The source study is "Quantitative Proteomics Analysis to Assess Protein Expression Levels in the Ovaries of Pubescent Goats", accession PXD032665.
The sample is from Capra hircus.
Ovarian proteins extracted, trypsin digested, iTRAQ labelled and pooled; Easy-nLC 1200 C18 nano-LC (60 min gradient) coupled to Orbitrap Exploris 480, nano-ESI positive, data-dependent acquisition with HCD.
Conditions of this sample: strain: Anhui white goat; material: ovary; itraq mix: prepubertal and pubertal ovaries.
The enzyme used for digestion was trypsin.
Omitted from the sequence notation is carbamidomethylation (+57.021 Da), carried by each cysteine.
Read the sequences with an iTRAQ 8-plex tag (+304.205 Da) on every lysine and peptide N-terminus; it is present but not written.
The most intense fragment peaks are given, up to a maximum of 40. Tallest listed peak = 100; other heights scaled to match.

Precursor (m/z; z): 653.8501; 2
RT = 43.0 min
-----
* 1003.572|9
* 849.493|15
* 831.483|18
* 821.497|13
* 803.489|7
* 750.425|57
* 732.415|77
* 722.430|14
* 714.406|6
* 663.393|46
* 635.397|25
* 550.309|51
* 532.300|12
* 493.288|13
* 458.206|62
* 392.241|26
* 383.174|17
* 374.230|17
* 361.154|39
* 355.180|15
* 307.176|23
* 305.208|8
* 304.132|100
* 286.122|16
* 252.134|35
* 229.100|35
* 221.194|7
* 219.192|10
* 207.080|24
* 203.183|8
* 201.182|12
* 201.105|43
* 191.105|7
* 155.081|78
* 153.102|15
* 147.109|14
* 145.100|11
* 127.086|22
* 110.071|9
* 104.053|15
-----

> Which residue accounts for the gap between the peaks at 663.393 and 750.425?
Spacing 87.032 -> serine (S), residue mass 87.032.

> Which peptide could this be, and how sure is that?
STGISVPGPMG (secure)

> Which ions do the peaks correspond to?
304.132 is y3 | 155.081 is int. PG | 732.415 is b5-H2O | 458.206 is y5 | 750.425 is b5 | 550.309 is b3 | 663.393 is b4 | 201.105 is int. PM-CO | 361.154 is y4 | 252.134 is int. PGP | 229.100 is int. PM | 392.241 is b1 | 635.397 is a4 | 207.080 is y2 | 127.086 is int. PG-CO | 831.483 is b6-H2O | 383.174 is int. PGPM | 286.122 is y3-H2O | 104.053 is imm(M) | 849.493 is b6 | 722.430 is a5 | 493.288 is b2 | 821.497 is a6 | 532.300 is b3-H2O | 1003.572 is b8

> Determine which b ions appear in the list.
b1, b2, b3, b4, b5, b6 and b8.

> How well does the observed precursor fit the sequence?
That is an error of -3.7 ppm, since the calculated m/z is 653.8525.